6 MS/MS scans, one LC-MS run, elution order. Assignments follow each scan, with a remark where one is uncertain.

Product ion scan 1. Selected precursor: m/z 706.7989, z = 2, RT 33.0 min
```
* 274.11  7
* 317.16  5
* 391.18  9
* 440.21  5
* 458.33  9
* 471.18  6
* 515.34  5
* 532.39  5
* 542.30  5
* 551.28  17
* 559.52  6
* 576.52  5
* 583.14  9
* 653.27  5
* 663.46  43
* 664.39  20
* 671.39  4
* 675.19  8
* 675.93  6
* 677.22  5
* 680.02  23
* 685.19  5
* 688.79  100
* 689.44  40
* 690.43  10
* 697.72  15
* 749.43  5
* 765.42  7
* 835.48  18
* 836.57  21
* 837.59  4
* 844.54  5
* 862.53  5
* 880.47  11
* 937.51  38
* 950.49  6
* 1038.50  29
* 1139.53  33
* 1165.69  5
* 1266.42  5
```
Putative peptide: [Carbamidomethyl]-DTTTGDTLC[Carbamidomethyl]DEK (prob. 65%); or D[Carbamidomethyl]TTTGDTLC[Carbamidomethyl]DEK (prob. 5%); or another sequence or form (prob. 30%)
Ions assigned (top candidate): b(2) 274.11 | y(3) 391.18 | b(4)-H2O 458.33 | b(5)-H2O 515.34 | y(4) 551.28 | y(5) 664.39 | prec-H2O²⁺ 697.72 | b(7) 749.43 | y(6) 765.42 | b(8)-H2O 844.54 | b(8) 862.53 | y(7) 880.47 | y(8) 937.51 | y(9) 1038.50 | y(10) 1139.53 | b(11) 1266.42

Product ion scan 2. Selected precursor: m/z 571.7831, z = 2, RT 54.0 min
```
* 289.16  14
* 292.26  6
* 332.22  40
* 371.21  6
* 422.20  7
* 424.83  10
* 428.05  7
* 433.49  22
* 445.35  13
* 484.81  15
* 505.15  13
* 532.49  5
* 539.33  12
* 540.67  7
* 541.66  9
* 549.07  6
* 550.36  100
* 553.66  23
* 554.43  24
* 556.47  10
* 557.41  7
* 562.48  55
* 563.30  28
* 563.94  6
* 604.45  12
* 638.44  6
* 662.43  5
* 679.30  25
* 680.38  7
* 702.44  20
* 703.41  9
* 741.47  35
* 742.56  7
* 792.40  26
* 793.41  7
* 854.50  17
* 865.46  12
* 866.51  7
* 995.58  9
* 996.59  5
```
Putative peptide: [Carbamyl]-MNIHVTDAAK (prob. 85%); or another sequence or form (prob. 15%)
Ions assigned: b(2) or y(3) 289.16 | y(7)²⁺ 371.21 | y(9)²⁺ 484.81 | b(4) 539.33 | prec-H2O²⁺ 562.48 | y(6) 604.45 | b(5) 638.44 | y(7) 741.47 | y(7) 13C 742.56 | y(8) 854.50

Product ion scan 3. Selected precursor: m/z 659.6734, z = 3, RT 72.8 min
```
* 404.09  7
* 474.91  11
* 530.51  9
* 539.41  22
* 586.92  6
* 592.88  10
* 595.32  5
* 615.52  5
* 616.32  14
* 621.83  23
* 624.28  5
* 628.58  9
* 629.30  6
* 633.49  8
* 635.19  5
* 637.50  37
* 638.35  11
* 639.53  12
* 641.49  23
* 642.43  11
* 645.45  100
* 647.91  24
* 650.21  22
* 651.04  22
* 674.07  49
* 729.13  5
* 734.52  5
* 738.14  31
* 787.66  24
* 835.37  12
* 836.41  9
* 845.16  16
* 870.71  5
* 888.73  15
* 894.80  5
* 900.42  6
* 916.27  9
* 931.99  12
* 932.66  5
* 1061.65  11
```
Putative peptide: [Carbamyl]-ASSDVKPGDELTVRFGQK (prob. 85%); or another sequence or form (prob. 15%)
Ions assigned: b(4) 404.09 | y(8)²⁺ 474.91 | y(9)-H2O²⁺ 530.51 | y(9)²⁺ 539.41 | y(16)³⁺ 592.88 | y(17)³⁺ 621.83 | y(5) 635.19 | y(12)²⁺ 674.07 | y(13)-H2O²⁺ 729.13 | y(6) 734.52 | y(13)²⁺ 738.14 | y(14)²⁺ 787.66 | y(7) 835.37 | y(15)²⁺ 845.16 | y(16)²⁺ 888.73 | b(9) 900.42 | b(17)²⁺ 916.27 | y(17)²⁺ 931.99

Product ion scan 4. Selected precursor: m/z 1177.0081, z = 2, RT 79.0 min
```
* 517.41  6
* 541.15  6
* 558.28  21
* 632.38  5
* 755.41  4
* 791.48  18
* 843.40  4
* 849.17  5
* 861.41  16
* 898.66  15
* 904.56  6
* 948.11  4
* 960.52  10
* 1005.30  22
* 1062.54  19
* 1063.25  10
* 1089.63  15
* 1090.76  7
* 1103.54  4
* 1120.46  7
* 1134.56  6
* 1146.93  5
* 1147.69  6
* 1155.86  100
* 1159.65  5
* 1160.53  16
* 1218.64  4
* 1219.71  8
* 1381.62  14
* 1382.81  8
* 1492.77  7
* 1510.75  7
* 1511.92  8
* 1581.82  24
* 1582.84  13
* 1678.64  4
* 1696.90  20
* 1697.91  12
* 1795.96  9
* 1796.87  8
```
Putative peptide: [Carbamyl]-ADDNVVDAEYEEVNDDQNKK (prob. 85%); or another sequence or form (prob. 15%)
Ions assigned: y(4) 517.41 | b(5)-NH3 541.15 | b(5) 558.28 | y(5) 632.38 | b(7)-NH3 755.41 | y(13)²⁺ 791.48 | y(14)²⁺ 849.17 | y(7) 861.41 | y(15)²⁺ 898.66 | y(16)²⁺ 948.11 | y(8) 960.52 | y(17)²⁺ 1005.30 | y(18)²⁺ 1062.54 | y(9) 1089.63 | y(9) 13C 1090.76 | y(19)²⁺ 1120.46 | y(10) 1218.64 | y(11) 1381.62 | y(11) 13C 1382.81 | y(12) 1510.75 | y(12) 13C 1511.92 | y(13) 1581.82 | y(13) 13C 1582.84 | y(14)-H2O 1678.64 | y(14) 1696.90 | y(14) 13C 1697.91 | y(15) 1795.96 | y(15) 13C 1796.87

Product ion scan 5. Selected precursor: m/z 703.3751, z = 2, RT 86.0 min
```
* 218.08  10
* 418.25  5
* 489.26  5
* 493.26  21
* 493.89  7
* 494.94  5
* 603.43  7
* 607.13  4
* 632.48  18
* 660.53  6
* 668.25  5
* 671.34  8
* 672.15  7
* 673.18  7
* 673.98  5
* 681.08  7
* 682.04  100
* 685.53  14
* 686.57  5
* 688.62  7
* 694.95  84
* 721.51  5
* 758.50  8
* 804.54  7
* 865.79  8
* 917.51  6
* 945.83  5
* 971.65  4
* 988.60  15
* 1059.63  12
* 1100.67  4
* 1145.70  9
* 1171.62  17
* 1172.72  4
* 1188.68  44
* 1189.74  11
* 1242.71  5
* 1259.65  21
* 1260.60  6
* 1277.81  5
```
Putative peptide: [Carbamyl]-VYDNIRIAAEAK (prob. 90%)
Ions assigned: y(2) 218.08 | y(4) 418.25 | y(5) 489.26 | y(9)²⁺ 493.26 | y(11)²⁺ 632.48 | y(7) 758.50 | b(6) 804.54 | b(7) 917.51 | b(8)-NH3 971.65 | b(8) 988.60 | b(9) 1059.63 | y(10) 1100.67 | b(10)-NH3 1171.62 | b(10)-NH3 13C 1172.72 | b(10) 1188.68 | b(10) 13C 1189.74 | b(11)-NH3 1242.71 | b(11) 1259.65 | b(11) 13C 1260.60

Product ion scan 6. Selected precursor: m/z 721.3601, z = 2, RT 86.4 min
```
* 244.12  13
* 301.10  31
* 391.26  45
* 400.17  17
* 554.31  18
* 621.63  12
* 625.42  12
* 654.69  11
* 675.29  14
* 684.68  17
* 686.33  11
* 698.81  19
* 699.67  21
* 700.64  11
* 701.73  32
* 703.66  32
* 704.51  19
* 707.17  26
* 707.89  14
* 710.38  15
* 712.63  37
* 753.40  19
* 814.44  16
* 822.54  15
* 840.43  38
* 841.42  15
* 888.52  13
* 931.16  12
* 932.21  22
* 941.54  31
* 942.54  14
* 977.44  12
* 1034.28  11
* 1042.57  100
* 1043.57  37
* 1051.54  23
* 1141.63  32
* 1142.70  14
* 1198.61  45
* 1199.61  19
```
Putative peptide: [Carbamidomethyl]-WGVTTSQAYFPK (prob. 65%); or another sequence or form (prob. 35%)
Ions assigned: b(1) or y(2) 244.12 | b(2) 301.10 | y(3) 391.26 | b(3) 400.17 | y(4) 554.31 | y(5) 625.42 | prec-H2O²⁺ 712.63 | y(6) 753.40 | y(7) 840.43 | y(7) 13C 841.42 | b(8) 888.52 | y(8) 941.54 | y(8) 13C 942.54 | y(9) 1042.57 | y(9) 13C 1043.57 | b(9) 1051.54 | y(10) 1141.63 | y(10) 13C 1142.70 | y(11) 1198.61 | y(11) 13C 1199.61

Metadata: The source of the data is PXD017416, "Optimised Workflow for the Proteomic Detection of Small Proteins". The sample was sourced from Bacillus subtilis subsp. subtilis str. 168. Sample conditions: strain: 168 trp+; material: cells; extract: Lys-C digest; method: LTQ Orbitrap Elite, CID. Dissociation method: CID. Fragments were measured at unit resolution, so match them within 0.5 m/z.